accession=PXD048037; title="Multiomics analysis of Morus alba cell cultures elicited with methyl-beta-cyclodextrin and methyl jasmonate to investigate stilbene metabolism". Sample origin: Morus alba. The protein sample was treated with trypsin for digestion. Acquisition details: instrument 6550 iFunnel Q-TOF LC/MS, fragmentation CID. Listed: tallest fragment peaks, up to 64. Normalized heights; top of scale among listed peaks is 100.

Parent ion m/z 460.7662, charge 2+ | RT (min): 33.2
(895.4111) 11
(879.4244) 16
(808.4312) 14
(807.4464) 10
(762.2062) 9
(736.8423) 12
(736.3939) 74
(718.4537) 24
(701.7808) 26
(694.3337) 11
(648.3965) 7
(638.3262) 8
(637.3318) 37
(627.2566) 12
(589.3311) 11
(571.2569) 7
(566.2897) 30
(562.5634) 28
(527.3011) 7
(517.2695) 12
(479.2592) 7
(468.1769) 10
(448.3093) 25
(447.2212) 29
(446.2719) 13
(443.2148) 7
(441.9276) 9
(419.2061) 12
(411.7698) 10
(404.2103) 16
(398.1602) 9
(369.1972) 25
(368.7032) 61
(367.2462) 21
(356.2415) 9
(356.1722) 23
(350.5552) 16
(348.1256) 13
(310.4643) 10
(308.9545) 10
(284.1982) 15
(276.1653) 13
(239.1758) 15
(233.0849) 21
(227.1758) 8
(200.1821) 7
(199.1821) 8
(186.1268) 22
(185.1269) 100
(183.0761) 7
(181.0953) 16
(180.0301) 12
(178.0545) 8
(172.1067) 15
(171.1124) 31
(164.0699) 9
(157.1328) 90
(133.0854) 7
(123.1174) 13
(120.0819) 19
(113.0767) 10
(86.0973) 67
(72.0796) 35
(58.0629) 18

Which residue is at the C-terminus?
It is lysine (K).

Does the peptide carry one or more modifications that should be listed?
Negative.

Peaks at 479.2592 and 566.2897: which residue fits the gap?
Delta = 87.0305; match: serine (S) (residue mass 87.0320).

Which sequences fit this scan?
IAVASFQGK - secure, 99%

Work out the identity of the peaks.
mz,ion
72.0796,immonium V
86.0973,immonium L/I
120.0819,immonium F
157.1328,a2
171.1124,internal AV
185.1269,b2
284.1982,b3
368.7032,y7(2+)
479.2592,y4
566.2897,y5
589.3311,b6
637.3318,y6
736.3939,y7
807.4464,y8

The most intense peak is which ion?
m/z 185.1269: b2, the first 2 residues (IA), charge 1+.

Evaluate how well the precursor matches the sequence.
The theoretical value, m/z 460.7636, yields a relative error of +5.6 ppm.

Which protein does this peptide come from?
Protein TolB (L484_023906, W9RDL6, Morus notabilis), residues 196 to 204.

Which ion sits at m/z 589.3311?
Peak at m/z 589.3311, assigned b6: the first 6 residues (IAVASF), charge 1+.